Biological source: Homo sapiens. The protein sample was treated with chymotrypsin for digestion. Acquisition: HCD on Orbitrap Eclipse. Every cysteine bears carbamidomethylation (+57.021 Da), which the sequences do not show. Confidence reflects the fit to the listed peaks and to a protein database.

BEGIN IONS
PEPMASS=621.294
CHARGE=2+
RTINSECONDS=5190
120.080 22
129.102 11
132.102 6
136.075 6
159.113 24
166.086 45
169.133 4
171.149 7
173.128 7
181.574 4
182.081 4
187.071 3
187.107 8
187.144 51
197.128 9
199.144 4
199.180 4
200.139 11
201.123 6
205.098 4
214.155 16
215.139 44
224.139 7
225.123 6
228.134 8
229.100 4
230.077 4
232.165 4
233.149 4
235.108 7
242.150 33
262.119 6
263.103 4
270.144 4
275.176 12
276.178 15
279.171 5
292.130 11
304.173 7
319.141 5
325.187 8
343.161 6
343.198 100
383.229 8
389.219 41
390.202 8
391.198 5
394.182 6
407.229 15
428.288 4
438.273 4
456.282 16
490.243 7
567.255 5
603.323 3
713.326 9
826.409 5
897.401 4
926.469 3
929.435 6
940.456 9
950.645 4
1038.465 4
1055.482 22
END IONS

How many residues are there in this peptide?
10 residues.

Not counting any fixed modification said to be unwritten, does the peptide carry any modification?
No reportable modification.

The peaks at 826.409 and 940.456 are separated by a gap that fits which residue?
The match is asparagine (N): gap 114.047, residue mass 114.043.

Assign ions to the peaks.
{"166.09": "y1 +F", "713.33": "y5", "826.41": "y6 +L", "940.46": "y7 +N", "1055.48": "y8 +D", "187.11": "b2 +SV", "929.44": "b8", "567.26": "y4-NH3", "1038.47": "y8-NH3", "159.11": "a2", "343.16": "internal DNL", "120.08": "F immonium"}

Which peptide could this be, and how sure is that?
  SVDNLERDFF | confident

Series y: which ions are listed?
y1, y5, y6, y7 and y8.